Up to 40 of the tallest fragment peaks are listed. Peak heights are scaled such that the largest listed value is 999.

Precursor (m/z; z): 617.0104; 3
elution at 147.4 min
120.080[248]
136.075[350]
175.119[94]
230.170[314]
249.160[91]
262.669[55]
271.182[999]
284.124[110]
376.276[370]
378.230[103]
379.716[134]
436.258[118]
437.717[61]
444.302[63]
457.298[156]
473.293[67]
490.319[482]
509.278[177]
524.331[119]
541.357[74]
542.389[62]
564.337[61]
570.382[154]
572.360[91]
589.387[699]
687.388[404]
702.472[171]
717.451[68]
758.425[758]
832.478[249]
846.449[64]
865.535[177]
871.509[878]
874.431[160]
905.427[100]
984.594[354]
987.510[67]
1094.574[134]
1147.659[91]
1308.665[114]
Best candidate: [+229.1629]-LNIFDFDVDPLRR, probability 99%
Calculated mass: 1848.0097 Da
Backbone bonds with an ion: 8 of 12
Protein's organism: Felis catus
Stretches of unproven order: L1-N2, F6-D7, V8-D9, L11-R12
Ion assignments:
120.080	imm. F
175.119	y(1)
230.170	intact tag
262.669	y(4)-NH3^2+
271.182	y(4)^2+
378.230	y(6)^2+
444.302	y(3)
457.298	b(2)
509.278	y(8)^2+
524.331	y(4)-NH3
541.357	y(4)
542.389	a(3)
570.382	b(3)
717.451	b(4)
832.478	b(5)
1094.574	b(7)
1308.665	b(9)

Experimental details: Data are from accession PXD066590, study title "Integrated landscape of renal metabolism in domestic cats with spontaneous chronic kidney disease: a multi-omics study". The specimen is from Felis catus. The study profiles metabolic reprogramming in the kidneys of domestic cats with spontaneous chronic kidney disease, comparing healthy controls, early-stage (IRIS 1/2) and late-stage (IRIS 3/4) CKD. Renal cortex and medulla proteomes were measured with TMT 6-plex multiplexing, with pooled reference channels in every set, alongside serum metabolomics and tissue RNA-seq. Sample conditions: material: kidney medulla. The proteins were cleaved with trypsin. The spectra were recorded on Orbitrap Fusion Lumos.